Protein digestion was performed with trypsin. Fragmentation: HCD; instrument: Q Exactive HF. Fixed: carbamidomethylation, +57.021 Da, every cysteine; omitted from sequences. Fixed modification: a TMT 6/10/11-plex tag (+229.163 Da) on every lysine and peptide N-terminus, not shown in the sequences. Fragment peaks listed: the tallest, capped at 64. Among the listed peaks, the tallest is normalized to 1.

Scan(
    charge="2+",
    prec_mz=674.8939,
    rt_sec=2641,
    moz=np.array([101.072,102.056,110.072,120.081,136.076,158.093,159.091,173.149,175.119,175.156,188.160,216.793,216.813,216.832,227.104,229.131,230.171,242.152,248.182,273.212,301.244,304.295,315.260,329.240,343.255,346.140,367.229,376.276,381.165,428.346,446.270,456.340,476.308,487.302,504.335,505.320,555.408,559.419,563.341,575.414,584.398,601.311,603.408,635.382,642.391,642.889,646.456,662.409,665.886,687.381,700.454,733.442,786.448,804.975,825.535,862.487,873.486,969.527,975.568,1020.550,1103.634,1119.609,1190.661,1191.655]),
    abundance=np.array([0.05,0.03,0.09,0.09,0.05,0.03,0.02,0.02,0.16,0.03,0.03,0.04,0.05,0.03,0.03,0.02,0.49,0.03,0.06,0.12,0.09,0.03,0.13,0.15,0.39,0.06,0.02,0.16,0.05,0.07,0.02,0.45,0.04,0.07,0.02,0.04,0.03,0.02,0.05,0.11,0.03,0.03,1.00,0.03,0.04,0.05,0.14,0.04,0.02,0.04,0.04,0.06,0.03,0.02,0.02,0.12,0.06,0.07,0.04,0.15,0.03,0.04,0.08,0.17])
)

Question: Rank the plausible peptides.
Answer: VFSVAELQAR
Confidence in the match: 99%
Alternative assignments: none

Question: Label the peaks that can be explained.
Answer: 101.072: imm(Q), 102.056: imm(E), 120.081: imm(F), 158.093: y1-NH3, 175.119: y1, 229.131: y2-NH3, 230.171: whole tag, 301.244: a1, 329.240: b1, 476.308: b2, 487.302: y4, 563.341: b3, 662.409: b4, 665.886: parent-H2O++, 687.381: y6, 733.442: b5, 786.448: y7, 862.487: b6, 873.486: y8, 975.568: b7, 1020.550: y9, 1103.634: b8